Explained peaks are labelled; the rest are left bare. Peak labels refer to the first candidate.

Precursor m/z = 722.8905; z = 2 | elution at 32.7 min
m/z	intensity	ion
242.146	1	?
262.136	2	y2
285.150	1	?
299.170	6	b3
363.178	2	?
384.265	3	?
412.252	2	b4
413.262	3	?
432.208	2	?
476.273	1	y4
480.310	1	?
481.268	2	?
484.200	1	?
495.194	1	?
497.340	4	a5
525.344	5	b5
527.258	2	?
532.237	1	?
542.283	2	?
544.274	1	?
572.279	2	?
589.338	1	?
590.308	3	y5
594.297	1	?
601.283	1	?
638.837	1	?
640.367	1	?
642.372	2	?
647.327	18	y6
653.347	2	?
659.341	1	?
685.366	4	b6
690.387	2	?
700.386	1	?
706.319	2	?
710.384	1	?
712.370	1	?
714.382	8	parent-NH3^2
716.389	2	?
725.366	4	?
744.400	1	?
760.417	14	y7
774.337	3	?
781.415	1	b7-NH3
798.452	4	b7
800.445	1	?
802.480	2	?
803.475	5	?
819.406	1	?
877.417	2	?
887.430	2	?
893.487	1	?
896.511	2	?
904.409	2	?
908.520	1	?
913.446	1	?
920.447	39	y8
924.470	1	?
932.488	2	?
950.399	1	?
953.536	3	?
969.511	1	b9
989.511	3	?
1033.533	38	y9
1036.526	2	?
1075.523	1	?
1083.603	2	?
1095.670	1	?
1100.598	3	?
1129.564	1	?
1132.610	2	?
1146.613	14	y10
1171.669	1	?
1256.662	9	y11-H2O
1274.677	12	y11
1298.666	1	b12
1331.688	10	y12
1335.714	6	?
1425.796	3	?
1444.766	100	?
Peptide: IGQILC[+57.0215]LGNITDK, probability 99%
Mods: carbamidomethylation on C6 | Elemental formula: C62H109N17O20S | Monoisotopic mass: 1443.7756 Da | Precursor error: -6.3 ppm | Intensity explained: 49% | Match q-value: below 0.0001 | Order not shown by the fragments: I10-T11

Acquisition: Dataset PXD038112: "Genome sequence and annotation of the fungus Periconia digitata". The sample comes from Periconia digitata. Recorded for this sample: strain: Y3 (CNCM I-4278); material: mycelium. The digest was prepared with trypsin. Spectrometer: timsTOF Pro.